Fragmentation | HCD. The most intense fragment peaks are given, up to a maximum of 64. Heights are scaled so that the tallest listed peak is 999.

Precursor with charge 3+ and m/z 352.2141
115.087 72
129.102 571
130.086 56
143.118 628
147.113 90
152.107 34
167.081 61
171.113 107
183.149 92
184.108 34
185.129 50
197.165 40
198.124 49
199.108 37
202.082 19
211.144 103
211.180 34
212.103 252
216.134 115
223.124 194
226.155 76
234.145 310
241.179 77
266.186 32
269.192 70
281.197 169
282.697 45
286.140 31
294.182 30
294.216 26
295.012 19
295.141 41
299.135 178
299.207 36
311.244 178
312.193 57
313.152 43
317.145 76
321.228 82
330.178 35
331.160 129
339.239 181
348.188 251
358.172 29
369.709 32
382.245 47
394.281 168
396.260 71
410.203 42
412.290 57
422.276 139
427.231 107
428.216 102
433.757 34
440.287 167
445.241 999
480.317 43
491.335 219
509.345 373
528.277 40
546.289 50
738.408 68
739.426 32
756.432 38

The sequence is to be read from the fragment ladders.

Taking the precursor at m/z 352.2141 with its charge of 3+, we get a neutral mass of 1053.620 Da.

y ladder (C-terminus first), start = water + proton (19.018):
y1 147.113: +128.095 = K
y2 234.145: +87.032 = S
y3 348.188: +114.043 = N
y4 445.241: +97.053 = P
y5 546.289: +101.048 = T
y7 756.432: +210.143 = a gap that fits L/I + P (order open)
From the last y ion to the intact peptide (MH+): 298.20 = unidentified residues

b series (read from the N-terminus; start 1.007, a proton):
b2 171.113: +170.106 = a gap that fits A + V, or G + L/I (order open)
b3 299.207: +128.094 = K
b4 396.260: +97.053 = P
b5 509.345: +113.085 = L/I

Combined: (170.106 Da)KPLTPNSK. These steps give only the mass of each gap. L is written for L/I.

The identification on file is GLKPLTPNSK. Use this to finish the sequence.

The gap of 170.106 is GL, calculated 170.106.
Peptide mass: 1053.618 Da (calculated).

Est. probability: 99%
What each peak is:
147.113 → y1
234.145 → y2
348.188 → y3
445.241 → y4
223.124 → y4^2+
546.289 → y5
756.432 → y7
171.113 → b2
299.207 → b3
396.260 → b4
509.345 → b5
129.102 → y1-H2O
130.086 → y1-NH3
216.134 → y2-H2O
330.178 → y3-H2O
331.160 → y3-NH3
427.231 → y4-H2O
428.216 → y4-NH3
528.277 → y5-H2O
738.408 → y7-H2O
369.709 → y7-H2O^2+
433.757 → y8-H2O^2+
281.197 → b3-H2O
491.335 → b5-H2O
143.118 → a2
183.149 → internal PL-CO
184.108 → internal PN-CO
199.108 → internal TP
202.082 → internal NS
211.144 → internal PL
212.103 → internal PN
226.155 → internal KP
294.182 → internal PLT-H2O
295.141 → internal TPN-H2O
299.135 → internal PNS
312.193 → internal PLT
313.152 → internal TPN
339.239 → internal LKP
440.287 → internal KPLT